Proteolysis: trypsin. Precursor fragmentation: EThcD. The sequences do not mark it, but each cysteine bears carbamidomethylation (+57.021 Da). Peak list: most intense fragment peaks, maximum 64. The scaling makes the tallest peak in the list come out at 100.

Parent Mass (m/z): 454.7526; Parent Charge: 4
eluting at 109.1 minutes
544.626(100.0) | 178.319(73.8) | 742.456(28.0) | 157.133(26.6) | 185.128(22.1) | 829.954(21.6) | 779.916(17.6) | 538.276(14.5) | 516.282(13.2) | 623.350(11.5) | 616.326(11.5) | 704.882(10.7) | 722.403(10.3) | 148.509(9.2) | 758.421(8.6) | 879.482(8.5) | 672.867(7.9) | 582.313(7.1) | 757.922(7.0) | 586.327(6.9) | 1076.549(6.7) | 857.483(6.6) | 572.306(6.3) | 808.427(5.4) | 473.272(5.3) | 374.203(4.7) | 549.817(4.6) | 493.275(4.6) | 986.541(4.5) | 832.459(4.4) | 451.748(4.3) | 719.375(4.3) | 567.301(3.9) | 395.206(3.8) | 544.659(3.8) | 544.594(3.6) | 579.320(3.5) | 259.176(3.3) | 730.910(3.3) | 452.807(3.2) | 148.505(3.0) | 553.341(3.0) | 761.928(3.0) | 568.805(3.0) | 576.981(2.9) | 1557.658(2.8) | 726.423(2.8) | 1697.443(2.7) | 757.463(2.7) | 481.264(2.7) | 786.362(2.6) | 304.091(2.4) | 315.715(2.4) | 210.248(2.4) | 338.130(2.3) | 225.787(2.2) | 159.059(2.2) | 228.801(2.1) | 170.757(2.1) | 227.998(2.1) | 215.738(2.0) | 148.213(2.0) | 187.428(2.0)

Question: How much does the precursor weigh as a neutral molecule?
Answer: M = (m/z − 1.00728) × 4 = 1814.981 Da.

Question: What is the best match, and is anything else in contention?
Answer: AIGDVLRDQLFYLHR (near certain, 99%)

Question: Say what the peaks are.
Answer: 157.133 a2, 185.128 b2, 259.176 c3, 374.203 c4, 473.272 c5, 493.275 c9²⁺, 538.276 z8²⁺, 544.626 y13³⁺, 549.817 c10²⁺, 572.306 z4, 576.981 z14³⁺, 616.326 z9²⁺, 623.350 c11²⁺, 672.867 z10²⁺, 704.882 c12²⁺, 719.375 z5, 722.403 z11²⁺, 742.456 c7, 779.916 z12²⁺, 808.427 z13²⁺, 829.954 c14²⁺, 832.459 z6, 857.483 c8, 1076.549 z8+H

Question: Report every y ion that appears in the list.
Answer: y13.

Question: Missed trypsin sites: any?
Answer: 1 altogether: after R7.

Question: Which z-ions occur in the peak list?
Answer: z4, z5, z6, z8, z9, z10, z11, z12, z13 and z14.

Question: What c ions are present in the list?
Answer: c3, c4, c5, c7, c8, c9, c10, c11, c12 and c14.